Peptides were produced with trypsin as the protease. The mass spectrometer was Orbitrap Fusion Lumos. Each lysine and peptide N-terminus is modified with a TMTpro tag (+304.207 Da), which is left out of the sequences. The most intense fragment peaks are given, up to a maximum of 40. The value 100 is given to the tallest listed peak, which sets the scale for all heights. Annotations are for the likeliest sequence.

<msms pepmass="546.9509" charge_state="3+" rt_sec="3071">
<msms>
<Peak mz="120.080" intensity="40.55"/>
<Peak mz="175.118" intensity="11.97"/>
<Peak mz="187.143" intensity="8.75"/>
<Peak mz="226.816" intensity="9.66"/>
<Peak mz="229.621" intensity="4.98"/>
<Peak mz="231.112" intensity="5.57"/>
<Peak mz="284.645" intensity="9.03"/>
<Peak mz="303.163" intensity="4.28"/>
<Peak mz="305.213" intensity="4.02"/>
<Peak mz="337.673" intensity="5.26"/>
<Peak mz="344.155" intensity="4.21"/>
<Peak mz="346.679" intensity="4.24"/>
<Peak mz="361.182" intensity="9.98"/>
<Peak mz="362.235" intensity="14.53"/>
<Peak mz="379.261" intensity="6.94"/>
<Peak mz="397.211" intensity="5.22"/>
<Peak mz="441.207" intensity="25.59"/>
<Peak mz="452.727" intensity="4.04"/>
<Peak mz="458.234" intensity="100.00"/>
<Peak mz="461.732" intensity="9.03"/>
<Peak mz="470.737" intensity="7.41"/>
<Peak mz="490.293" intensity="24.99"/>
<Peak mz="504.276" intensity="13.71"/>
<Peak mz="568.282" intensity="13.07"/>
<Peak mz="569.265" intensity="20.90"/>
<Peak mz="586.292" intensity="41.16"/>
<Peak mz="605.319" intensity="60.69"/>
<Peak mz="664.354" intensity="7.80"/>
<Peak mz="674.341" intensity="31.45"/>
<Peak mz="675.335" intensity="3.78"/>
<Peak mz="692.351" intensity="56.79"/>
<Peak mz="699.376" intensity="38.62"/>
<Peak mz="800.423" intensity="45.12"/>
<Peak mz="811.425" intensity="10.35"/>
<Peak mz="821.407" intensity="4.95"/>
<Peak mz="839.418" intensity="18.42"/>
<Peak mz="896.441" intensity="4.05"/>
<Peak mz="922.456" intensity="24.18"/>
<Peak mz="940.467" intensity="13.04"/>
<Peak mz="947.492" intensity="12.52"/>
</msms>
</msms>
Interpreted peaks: 120.080 immonium F | 175.118 y1 | 229.621 y4++ | 284.645 y5-H2O++ | 305.213 tag ion | 344.155 y3-NH3 | 361.182 y3 | 362.235 b1 | 441.207 y4-NH3 | 458.234 y4 | 490.293 b2 | 568.282 y5-H2O | 569.265 y5-NH3 | 586.292 y5 | 605.319 b3 | 664.354 a4 | 674.341 b4-H2O | 692.351 b4 | 699.376 y6 | 800.423 y7 | 811.425 a5 | 821.407 b5-H2O | 839.418 b5 | 922.456 b6-H2O | 940.467 b6 | 947.492 y8
Top hit: GQDSFTIQPGER
Confidence: secure, 99%
Monoisotopic mass: 1637.8334 Da; Precursor mass error: -1.5 ppm; Explained intensity: 88%; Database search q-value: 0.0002; Residues the ladder does not order: G10-E11